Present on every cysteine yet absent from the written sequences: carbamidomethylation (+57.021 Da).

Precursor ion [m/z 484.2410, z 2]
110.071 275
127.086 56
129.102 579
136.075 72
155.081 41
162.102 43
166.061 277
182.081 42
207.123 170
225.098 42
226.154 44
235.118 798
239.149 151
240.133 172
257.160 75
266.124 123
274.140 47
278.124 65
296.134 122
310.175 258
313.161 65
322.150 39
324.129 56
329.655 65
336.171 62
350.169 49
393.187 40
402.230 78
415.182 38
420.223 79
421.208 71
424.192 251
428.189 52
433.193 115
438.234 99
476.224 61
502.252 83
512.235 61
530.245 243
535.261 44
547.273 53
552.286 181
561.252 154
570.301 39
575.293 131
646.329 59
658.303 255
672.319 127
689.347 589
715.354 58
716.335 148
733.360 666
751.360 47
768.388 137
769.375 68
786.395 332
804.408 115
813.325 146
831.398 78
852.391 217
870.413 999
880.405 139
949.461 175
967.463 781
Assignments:
mz,ion
182.081,y1 +Y
310.175,y2 +K
438.234,y3 +Q
575.293,y4 +H
646.329,y5 +A
733.360,y6 +S
870.413,y7 +H
235.118,b2 +PH
322.150,b3 +S
393.187,b4 +A
530.245,b5 +H
658.303,b6 +Q
329.655,b6^2+
786.395,b7 +K
420.223,y3-18
421.208,y3-17
715.354,y6-18
716.335,y6-17
512.235,b5-18
768.388,b7-18
769.375,b7-17
207.123,a2
502.252,a5
225.098,int(HS)
257.160,int(QK)
266.124,int(HQ)
278.124,int(HSA-18)
296.134,int(HSA)
424.192,int(SAHQ)
433.193,int(HSAH)
110.071,immonium H
136.075,immonium Y
Proposed peptide: PHSAHQKY, near certain, 99%
Modified residues: none; Calculated mass: 966.4672 Da; Error: +0.3 ppm; Matched intensity: 56%; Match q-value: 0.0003; Protein match: Large ribosomal subunit protein eL14 (RPL14, P50914); Position in protein: 65-72; Precursor neutral mass: 966.467 Da; Order not fixed by the main ion series: none

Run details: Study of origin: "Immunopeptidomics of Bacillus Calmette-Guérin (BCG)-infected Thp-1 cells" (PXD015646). PMA-differentiated THP-1 cells infected with BCG-GFP; lysis, immunoprecipitation with W6/32 (HLA class I), acid elution, RP-HPLC cleanup into two pooled fractions (odd/even); nanoLC-MS/MS on Orbitrap Fusion Lumos, HCD, searched with no enzyme specificity. Conditions of this sample: organism: Homo sapiens infected with Mycobacterium bovis BCG; strain: THP-1; material: macrophage-like cells (PMA-differentiated); treatment: infection with BCG-GFP; extract: HLA class I-bound peptides (W6/32 immunoprecipitation); fraction: pooled odd HPLC fractions. Enzyme field: none; sample not digested. Instrument: Orbitrap Fusion Lumos.